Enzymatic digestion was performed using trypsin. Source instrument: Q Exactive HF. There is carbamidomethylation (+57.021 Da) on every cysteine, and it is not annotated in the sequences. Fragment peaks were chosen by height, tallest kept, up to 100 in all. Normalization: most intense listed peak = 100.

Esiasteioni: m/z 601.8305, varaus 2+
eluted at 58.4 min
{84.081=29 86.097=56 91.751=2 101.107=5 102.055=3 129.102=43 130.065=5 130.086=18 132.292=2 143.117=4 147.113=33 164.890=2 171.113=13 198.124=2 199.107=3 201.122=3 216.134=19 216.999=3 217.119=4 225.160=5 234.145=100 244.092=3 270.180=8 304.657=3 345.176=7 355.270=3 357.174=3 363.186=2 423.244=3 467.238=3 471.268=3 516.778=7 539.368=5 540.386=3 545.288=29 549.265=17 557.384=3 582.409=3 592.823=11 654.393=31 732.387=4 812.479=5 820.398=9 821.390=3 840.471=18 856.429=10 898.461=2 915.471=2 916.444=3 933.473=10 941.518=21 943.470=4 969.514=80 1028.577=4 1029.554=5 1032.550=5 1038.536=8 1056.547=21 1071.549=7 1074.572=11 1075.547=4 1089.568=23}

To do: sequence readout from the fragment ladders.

The precursor sits at m/z 601.8305 with charge 2+, so the neutral mass is 1201.646 Da.

Reading the y ions from the C-terminus, with water plus a proton (19.018) as the start:
y1 147.113: +128.095 = K
y2 234.145: +87.032 = S
y3 363.186: +129.041 = E
y4 549.265: +186.079 = W
y6 820.398: +271.133 = a gap that could be D + R
y7 933.473: +113.075 = L/I
y8 1032.550: +99.077 = V
y9 1089.568: +57.018 = G
What is left from the last y ion to MH+: 113.09 = L/I

b fragments, read from the N-terminus, starting with one proton (1.007):
b2 171.113: +170.106 = a gap that could be A + V, or G + L/I
b3 270.180: +99.067 = V
b5 539.368: +269.188 = a gap that could be L/I + R
b6 654.393: +115.025 = D
b7 840.471: +186.078 = W
b8 969.514: +129.043 = E
b9 1056.547: +87.033 = S
From the final b ion to the whole peptide (MH+ minus water): 128.10 = K

Joining the ladders at b 539.368 and y 820.398: 156.11 = R

The matched peptide reads IGVIRDWESK and has a calculated mass of 1201.646 Da. Caveat: nothing in these steps tells L from I.

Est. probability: 99%
Fragment assignments: 147.113 y1+ | 234.145 y2+ | 363.186 y3+ | 549.265 y4+ | 820.398 y6+ | 933.473 y7+ | 467.238 y7++ | 1032.550 y8+ | 516.778 y8++ | 1089.568 y9+ | 545.288 y9++ | 171.113 b2+ | 270.180 b3+ | 539.368 b5+ | 654.393 b6+ | 840.471 b7+ | 969.514 b8+ | 1056.547 b9+ | 129.102 y1-H2O+ | 130.086 y1-NH3+ | 216.134 y2-H2O+ | 217.119 y2-NH3+ | 345.176 y3-H2O+ | 915.471 y7-H2O+ | 916.444 y7-NH3+ | 1071.549 y9-H2O+ | 1038.536 b9-H2O+ | 143.117 a2+ | 812.479 a7+ | 941.518 a8+ | 592.823 p-H2O++ | 84.081 Imm-K-NH3 | 86.097 Imm-L/I | 101.107 Imm-K | 102.055 Imm-E